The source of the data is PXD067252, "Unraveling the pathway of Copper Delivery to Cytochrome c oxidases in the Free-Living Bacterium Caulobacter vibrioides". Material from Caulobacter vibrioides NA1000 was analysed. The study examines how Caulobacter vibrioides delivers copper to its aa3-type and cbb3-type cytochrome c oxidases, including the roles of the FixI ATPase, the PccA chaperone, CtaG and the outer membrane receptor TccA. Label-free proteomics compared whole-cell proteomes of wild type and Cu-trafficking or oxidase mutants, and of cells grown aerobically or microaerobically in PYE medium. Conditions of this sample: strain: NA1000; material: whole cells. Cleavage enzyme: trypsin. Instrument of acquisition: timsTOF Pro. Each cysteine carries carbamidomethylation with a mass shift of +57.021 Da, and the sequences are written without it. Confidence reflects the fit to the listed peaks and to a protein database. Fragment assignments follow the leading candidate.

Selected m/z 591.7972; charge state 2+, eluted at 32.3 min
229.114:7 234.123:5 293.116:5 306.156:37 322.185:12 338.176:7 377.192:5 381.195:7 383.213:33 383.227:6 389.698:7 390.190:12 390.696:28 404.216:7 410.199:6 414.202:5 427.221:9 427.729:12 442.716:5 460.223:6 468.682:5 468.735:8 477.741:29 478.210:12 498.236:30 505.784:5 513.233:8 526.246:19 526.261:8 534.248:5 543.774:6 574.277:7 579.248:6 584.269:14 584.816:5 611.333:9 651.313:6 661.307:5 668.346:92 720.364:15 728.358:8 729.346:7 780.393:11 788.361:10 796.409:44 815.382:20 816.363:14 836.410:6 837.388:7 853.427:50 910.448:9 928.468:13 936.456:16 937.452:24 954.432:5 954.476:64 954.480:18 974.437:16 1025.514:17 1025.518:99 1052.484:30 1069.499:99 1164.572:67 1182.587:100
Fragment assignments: 383.213 [y3 +HAR] | 498.236 [y4 +D] | 611.333 [y5 +L] | 668.346 [y6 +G] | 796.409 [y7 +Q] | 853.427 [y8 +G] | 427.221 [y8^2+] | 954.476 [y9 +T] | 477.741 [y9^2+] | 1069.499 [y10 +D] | 937.452 [b9] | 651.313 [y6-NH3] | 389.698 [y7-H2O^2+] | 390.190 [y7-NH3^2+] | 836.410 [y8-NH3] | 936.456 [y9-H2O] | 468.735 [y9-H2O^2+] | 1052.484 [y10-NH3] | 526.246 [y10-H2O^2+] | 460.223 [b9-H2O^2+] | 1182.587 [prec]
Putative peptide: IDTGQGLDHAR
P(correct): 0.99
Mods: none; Calculated monoisotopic mass: 1181.5789 Da; Mass error: +0.8 ppm; Intensity explained: 55%; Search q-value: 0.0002; From protein: Dephospho-CoA kinase (coaE, P58100); Organism: Caulobacter vibrioides; Neutral mass: 1181.580 Da; Order not fixed by the main ion series: A10-R11